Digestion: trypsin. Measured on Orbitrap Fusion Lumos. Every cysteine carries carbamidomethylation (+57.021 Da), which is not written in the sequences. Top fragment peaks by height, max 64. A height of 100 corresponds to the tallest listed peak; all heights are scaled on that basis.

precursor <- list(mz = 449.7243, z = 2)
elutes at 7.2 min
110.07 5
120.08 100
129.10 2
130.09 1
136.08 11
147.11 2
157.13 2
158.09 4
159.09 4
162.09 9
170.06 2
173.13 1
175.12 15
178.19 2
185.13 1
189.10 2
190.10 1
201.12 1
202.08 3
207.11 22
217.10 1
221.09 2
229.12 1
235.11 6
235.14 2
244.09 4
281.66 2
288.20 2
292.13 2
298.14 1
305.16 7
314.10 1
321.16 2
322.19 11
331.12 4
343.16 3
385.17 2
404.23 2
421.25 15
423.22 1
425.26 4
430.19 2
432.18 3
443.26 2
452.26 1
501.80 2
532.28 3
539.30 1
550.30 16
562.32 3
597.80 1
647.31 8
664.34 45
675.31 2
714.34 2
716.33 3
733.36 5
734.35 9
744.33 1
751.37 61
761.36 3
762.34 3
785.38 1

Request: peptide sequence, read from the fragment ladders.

The precursor at m/z 449.7243, charge 2+, has a neutral mass of 897.434 Da.

y ions: C-terminus first, starting mass water plus a proton (19.018):
y1 175.12: +156.10 = R
y2 322.19: +147.07 = F
y3 421.25: +99.06 = V
y4 550.30: +129.05 = E
y5 664.34: +114.04 = N
y6 751.37: +87.03 = S
Difference between MH+ and the last y ion: 147.07 = F

The peptide FSNEVFR is the match, with a theoretical mass of 897.434 Da.

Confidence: 99%
Peak identities: 120.08 imm F; 158.09 y(1)-NH3; 175.12 y(1); 201.12 internal EV-CO; 202.08 internal SN; 207.11 a(2); 217.10 b(2)-H2O; 229.12 internal EV; 235.11 b(2); 244.09 internal NE; 305.16 y(2)-NH3; 321.16 a(3); 322.19 y(2); 331.12 internal SNE; 343.16 internal NEV; 404.23 y(3)-NH3; 421.25 y(3); 430.19 internal SNEV; 532.28 y(4)-H2O; 550.30 y(4); 647.31 y(5)-NH3; 664.34 y(5); 733.36 y(6)-H2O; 734.35 y(6)-NH3; 751.37 y(6)